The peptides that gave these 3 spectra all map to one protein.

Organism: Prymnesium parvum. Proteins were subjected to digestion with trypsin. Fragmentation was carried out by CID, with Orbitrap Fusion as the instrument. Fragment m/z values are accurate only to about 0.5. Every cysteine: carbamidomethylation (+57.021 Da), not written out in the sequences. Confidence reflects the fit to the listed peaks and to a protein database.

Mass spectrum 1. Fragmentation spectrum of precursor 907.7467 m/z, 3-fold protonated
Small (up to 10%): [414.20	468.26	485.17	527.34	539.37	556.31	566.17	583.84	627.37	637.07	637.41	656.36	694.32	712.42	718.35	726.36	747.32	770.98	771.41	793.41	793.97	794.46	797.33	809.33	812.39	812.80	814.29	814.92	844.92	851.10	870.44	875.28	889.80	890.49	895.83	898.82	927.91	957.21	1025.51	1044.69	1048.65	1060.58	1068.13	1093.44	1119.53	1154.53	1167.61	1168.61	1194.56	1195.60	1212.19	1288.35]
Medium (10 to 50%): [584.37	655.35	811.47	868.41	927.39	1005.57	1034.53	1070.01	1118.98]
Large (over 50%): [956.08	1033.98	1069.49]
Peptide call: GIQDAVAGVGNDTWFAEDAEEDKQR [confident, 99%]
Fragment assignments:
1119.53 → y9
870.44 → y14(2+)
927.39 → y15(2+)
956.08 → y16(2+)
1005.57 → y17(2+)
1033.98 → y18(2+)
1069.49 → y19(2+)
1118.98 → y20(2+)
1154.53 → y21(2+)
1212.19 → y22(2+)
414.20 → b4
485.17 → b5
584.37 → b6
655.35 → b7
712.42 → b8
811.47 → b9
868.41 → b10
468.26 → b5-NH3
637.41 → b7-H2O
656.36 → b7 iso1
812.39 → b9 iso1

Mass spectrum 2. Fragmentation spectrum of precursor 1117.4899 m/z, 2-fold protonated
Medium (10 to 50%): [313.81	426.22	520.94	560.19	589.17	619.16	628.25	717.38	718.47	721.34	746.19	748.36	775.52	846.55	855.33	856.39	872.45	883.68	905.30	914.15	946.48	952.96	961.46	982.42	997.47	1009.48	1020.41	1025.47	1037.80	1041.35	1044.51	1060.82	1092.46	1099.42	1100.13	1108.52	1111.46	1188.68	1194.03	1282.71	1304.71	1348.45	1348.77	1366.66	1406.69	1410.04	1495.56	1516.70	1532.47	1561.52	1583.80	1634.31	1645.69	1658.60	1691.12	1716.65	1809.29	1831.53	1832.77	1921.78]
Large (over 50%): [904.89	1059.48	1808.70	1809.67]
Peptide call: [Acetyl]-AAGALPESFCEGFHEADEVR [confident, 99%]
Fragment assignments:
589.17 → y5
718.47 → y6
855.33 → y7
1059.48 → y9
1188.68 → y10
1348.45 → y11
1495.56 → y12
748.36 → y12(2+)
1808.70 → y15
904.89 → y15(2+)
1921.78 → y16
961.46 → y16(2+)
1025.47 → y18(2+)
1060.82 → y19(2+)
426.22 → b5
1516.70 → b14
1645.69 → b15
1716.65 → b16
1831.53 → b17
1041.35 → y9-H2O
721.34 → b8-H2O
1108.52 → p-H2O(2+)
856.39 → y7 iso1

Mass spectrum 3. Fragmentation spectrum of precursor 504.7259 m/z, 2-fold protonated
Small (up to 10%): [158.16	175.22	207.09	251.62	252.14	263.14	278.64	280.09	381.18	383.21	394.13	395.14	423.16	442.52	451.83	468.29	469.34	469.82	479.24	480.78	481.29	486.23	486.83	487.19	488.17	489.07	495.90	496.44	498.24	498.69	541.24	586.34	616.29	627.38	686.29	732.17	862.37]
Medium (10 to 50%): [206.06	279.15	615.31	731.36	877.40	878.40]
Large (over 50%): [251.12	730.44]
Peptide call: MFDFSYAK [confident, 99%]
Fragment assignments:
468.29 → y4
615.31 → y5
730.44 → y6
877.40 → y7
279.15 → b2
394.13 → b3
541.24 → b4
862.37 → b7
251.12 → a2
495.90 → p-H2O(2+)
395.14 → b3 iso1
469.34 → y4 iso1
616.29 → y5 iso1
731.36 → y6 iso1
878.40 → y7 iso1

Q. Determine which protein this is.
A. NADP-dependent oxidoreductase domain-containing protein (AB1Y20_005568, A0AB34J6F2).

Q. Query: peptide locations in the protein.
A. AAGALPESFCEGFHEADEVR (2-21), GIQDAVAGVGNDTWFAEDAEEDKQR (55-79), MFDFSYAK (138-145).

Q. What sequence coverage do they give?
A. That is 53 of 391 residues, so 14%.